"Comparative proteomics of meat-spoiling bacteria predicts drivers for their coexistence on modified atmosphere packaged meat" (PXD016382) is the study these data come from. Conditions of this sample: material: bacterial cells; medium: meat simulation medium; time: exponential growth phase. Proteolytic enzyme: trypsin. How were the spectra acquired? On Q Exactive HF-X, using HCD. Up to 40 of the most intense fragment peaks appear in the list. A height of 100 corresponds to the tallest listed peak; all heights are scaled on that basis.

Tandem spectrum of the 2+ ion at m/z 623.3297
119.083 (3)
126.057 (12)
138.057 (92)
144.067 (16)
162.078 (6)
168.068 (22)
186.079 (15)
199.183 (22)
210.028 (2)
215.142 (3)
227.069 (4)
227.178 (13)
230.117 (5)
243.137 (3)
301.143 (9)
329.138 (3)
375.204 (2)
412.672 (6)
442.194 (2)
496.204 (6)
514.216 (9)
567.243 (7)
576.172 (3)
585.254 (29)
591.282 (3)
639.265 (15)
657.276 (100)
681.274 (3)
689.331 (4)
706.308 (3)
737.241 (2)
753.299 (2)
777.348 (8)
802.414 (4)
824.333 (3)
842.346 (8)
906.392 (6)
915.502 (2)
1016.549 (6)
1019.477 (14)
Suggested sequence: IILEADSENNK
How sure: very likely
Elemental formula: C52H88N14O21
Theoretical neutral mass: 1244.6248 Da
Share of listed intensity explained: 15%
Neutral mass: 1244.645 Da
Order taken from the database: S7-E8, N9-K11
Explained peaks:
ion	m/z
y3	375.20
y5	591.28
y6	706.31
y7	777.35
y8	906.39
y9	1019.48
b2	227.18
a2	199.18
Further peaks fit a co-eluting peptide: TQTLLQQEER/2 at m/z 623.34, with b2 230.12, y5 689.33, y6 802.41, y7 915.50, y8 1016.55